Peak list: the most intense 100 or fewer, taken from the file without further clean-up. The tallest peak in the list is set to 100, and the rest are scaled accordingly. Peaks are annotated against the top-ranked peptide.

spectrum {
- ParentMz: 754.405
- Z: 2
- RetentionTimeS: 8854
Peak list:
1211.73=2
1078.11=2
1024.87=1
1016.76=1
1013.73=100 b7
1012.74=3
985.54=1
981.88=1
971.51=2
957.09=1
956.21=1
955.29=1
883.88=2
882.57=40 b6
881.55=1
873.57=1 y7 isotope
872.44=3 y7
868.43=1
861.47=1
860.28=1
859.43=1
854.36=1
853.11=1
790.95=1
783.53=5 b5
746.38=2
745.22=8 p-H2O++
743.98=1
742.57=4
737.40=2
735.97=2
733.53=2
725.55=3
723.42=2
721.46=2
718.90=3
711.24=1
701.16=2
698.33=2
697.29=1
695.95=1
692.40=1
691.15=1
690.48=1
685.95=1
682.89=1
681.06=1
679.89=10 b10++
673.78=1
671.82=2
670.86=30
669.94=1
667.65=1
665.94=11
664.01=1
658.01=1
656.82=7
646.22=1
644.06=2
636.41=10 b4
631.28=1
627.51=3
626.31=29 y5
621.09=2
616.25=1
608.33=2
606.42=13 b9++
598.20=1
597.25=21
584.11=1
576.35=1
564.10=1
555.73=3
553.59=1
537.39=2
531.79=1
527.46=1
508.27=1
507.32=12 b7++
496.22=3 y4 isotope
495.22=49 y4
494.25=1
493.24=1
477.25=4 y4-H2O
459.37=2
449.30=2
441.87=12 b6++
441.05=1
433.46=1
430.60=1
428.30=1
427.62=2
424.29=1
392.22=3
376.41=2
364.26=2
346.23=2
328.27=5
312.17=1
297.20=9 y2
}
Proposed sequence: (+229.16)-GHLVFVMPTFM, firm, 99%
Monoisotopic mass: 1506.7930 Da; Matched intensity: 62%; Cleavages seen: 6 of 10; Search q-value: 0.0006; Protein: HECT E3 ubiquitin ligase (PAPYR_11101, A0ABQ8U8Q8); Position in protein: 2139-2149; Protein's organism: Paratrimastix pyriformis; Specificity: one end was not made by the enzyme; Order not shown by the fragments: G1-V4, P8-T9

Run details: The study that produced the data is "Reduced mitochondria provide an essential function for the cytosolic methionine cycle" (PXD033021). Source organism: Paratrimastix pyriformis. Experimental condition: material: cells; tmt channels: differential centrifugation subcellular fractions (LOPIT). enzyme=trypsin. Instrument used: Orbitrap Fusion. Fragmentation used: CID. Fragment tolerance: 0.5 m/z.